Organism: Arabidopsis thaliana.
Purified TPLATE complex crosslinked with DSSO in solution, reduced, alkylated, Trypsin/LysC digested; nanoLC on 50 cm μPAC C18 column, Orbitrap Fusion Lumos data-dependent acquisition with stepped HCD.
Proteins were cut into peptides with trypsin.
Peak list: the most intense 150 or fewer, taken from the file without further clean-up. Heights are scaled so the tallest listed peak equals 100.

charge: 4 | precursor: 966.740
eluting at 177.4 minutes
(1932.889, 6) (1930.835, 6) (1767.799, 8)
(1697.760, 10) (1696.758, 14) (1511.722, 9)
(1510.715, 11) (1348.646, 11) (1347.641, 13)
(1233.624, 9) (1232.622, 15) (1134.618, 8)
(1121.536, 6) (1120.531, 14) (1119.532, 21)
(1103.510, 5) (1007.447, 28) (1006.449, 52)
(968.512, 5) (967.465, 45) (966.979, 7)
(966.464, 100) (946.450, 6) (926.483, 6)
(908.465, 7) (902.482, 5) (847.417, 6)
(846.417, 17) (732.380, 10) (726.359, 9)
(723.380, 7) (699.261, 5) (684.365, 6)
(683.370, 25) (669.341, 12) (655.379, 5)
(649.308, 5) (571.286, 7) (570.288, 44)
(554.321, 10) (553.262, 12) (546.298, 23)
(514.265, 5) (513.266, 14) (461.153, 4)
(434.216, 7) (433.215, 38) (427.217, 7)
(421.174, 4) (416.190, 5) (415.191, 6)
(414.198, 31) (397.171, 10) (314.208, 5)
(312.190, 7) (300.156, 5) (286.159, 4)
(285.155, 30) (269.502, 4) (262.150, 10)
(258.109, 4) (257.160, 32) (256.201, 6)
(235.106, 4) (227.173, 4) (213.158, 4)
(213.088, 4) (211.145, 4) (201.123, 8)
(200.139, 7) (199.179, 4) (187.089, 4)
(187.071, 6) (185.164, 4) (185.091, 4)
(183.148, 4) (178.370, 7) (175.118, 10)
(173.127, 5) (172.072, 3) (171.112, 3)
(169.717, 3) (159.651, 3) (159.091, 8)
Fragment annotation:
175.12,y1 +R
262.15,y2 +S
433.22,y4 +GN
546.30,y5 +L
732.38,y6 +W
846.42,y7 +N
1006.45,y8 +C[Carbamidomethyl]
1119.53,y9 +I
1232.62,y10 +L
1347.64,y11 +D
1510.72,y12 +Y
1696.76,y14 +GE
1767.80,y15 +A
172.07,b1 +[Carbamidomethyl]-N
285.16,b2 +L
414.20,b3 +E
513.27,b4 +V
570.29,b5 +G
683.37,b6 +I
397.17,b3-17
553.26,b5-17
257.16,a2
655.38,a6
171.11,int(GI)
173.13,int(IS-28)
183.15,int(IP-28)
185.16,int(LV-28)
187.07,int(GE)
199.18,int(LL-28)
201.12,int(IS)
211.15,int(IP)
213.16,int(LV)
227.17,int(LL)
235.11,int(YA)
258.11,int(AGE)
312.19,int(IPT)
314.21,int(ISL)
554.32,int(PTLLE)
669.34,int(PTLLED)
159.09,immonium W
286.16,b2+i
434.22,y4+i
514.27,b4+i
571.29,b5+i
847.42,y7+i
1007.45,y8+i
1120.53,y9+i
1121.54,y9+2i
1233.62,y10+i
1348.65,y11+i
1511.72,y12+i
1697.76,y14+i
Proposed sequence: [Carbamidomethyl]-NLEVGIPTLLEDGISLLVYAGEYDLIC[Carbamidomethyl]NWLGNSR (prob. 90%)
Elemental formula: C173H271N43O55S
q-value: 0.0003
Observed mass: 3862.931 Da
Order not shown by the fragments: P7-Y19, G21-E22, G31-N32